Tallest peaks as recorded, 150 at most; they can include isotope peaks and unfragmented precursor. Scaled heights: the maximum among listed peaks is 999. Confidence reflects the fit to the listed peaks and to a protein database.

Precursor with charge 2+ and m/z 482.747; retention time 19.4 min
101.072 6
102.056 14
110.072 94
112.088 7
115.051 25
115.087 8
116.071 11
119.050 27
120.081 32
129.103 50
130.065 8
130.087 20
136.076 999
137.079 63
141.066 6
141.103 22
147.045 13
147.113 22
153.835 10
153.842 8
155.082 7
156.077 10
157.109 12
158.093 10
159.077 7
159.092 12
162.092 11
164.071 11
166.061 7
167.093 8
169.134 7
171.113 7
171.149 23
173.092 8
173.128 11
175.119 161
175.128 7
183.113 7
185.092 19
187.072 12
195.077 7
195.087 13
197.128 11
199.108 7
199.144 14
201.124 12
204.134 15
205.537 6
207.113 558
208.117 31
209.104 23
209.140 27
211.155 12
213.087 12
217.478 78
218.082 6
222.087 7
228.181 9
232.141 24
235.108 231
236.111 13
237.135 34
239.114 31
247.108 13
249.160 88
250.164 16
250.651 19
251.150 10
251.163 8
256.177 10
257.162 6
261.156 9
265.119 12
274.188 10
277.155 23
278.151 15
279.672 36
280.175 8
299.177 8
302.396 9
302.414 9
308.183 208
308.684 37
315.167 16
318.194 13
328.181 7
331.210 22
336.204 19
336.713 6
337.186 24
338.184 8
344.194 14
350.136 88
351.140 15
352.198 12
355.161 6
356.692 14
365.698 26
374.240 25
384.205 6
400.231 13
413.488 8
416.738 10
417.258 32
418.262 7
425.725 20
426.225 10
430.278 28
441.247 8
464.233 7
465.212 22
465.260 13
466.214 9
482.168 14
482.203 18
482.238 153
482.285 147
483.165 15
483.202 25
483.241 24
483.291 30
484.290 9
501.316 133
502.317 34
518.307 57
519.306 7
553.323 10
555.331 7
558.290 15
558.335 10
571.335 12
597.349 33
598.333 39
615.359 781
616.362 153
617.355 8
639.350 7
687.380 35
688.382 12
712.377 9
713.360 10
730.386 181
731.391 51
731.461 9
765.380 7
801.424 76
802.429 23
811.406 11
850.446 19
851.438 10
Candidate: YADPTK[GG]R - 0.99
Matched intensity: 65%
Backbone bonds with an ion: 6 of 6
Species: Homo sapiens
Observed mass: 963.479 Da
Specificity: one end was not made by the enzyme
Order not shown by the fragments: none
Labelled peaks: imm(R-NH3) 112.088, imm(Y) 136.076, imm(Y) M+1 137.079, y1-H2O 157.109, y1-NH3 158.093, internal AD-CO 159.077, internal PT-CO 171.113, y1 175.119, internal DP-CO 185.092, internal AD 187.072, internal PT 199.108, a2 207.113, a2 M+1 208.117, internal DP 213.087, b2 235.108, b2 M+1 236.111, y4-H2O²⁺ 299.177, y4²⁺ 308.183, y4²⁺ M+1 308.684, internal TK[GG] 344.194, b3 350.136, b3 M+1 351.140, y5-H2O²⁺ 356.692, y5²⁺ 365.698, y2-NH3 400.231, y2 417.258, y2 M+1 418.262, internal PTK[GG] 441.247, y3 518.307, y3 M+1 519.306, y4-H2O 597.349, y4-NH3 598.333, y4 615.359, y4 M+1 616.362, y5-H2O 712.377, y5-NH3 713.360, y5 730.386, y5 M+1 731.391, y6 801.424, y6 M+1 802.429

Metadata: The sample was obtained from Homo sapiens. The sample: strain: U2OS; material: cells; treatment: MG132 (proteasome inhibitor); dose: 10 µM; time: 4 h; medium: DMEM with 10% fetal bovine serum; extract: diGly (K-ε-GG) antibody enrichment; fraction: pool P2. The peptides come from proteins digested with trypsin. MS/MS on Q Exactive, fragmentation by HCD.